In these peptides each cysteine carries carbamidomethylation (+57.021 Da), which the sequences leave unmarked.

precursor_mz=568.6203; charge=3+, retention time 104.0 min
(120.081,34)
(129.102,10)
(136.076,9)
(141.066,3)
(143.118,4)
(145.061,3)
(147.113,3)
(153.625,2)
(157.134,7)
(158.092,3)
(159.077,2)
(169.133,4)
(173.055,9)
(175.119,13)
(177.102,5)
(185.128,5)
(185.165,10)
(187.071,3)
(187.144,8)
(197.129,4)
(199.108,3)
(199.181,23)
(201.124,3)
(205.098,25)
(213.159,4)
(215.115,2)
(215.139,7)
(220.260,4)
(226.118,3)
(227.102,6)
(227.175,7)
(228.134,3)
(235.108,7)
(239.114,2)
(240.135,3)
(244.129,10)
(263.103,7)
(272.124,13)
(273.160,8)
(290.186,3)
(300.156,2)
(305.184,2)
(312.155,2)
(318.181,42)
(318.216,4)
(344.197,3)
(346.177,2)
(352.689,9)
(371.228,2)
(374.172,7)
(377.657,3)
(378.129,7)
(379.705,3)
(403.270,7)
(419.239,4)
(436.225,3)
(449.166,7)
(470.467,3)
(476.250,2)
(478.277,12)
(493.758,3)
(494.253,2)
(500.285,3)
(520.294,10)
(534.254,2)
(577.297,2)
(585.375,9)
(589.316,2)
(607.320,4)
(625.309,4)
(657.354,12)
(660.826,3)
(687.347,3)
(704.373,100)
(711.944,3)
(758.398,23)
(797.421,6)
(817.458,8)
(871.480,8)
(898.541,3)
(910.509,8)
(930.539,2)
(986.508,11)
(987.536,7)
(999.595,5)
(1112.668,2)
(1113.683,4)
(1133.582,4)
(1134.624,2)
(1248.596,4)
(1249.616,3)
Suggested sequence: DGVIADFDITHTMLR
Match probability: 0.99
Alternatives: n/a
Chemical formula: C74H118N20O24S
Theoretical neutral mass: 1702.8349 Da
Error: +2.5 ppm
Bonds covered: 11 of 14
Precursor neutral mass: 1702.839 Da
Residues whose order the peaks leave open: D1-G2, I4-A5, M13-L14
Explained peaks:
175.12	y(1)
419.24	y(3)
520.29	y(4)
657.35	y(5)
758.40	y(6)
379.71	y(6)(2+)
871.48	y(7)
986.51	y(8)
493.76	y(8)(2+)
1133.58	y(9)
1248.60	y(10)
173.06	b(2)
272.12	b(3)
158.09	y(1)-17
145.06	a(2)
244.13	a(3)
300.16	internal IAD
346.18	internal TML
378.13	internal DFD
449.17	internal ADFD
120.08	F immonium

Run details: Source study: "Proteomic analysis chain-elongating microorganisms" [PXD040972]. Experimental condition: organism: Clostridium kluyveri-dominated enrichment culture; material: cell pellet; medium: mineral medium. The protease used was trypsin. MS/MS on Q Exactive, fragmentation by HCD.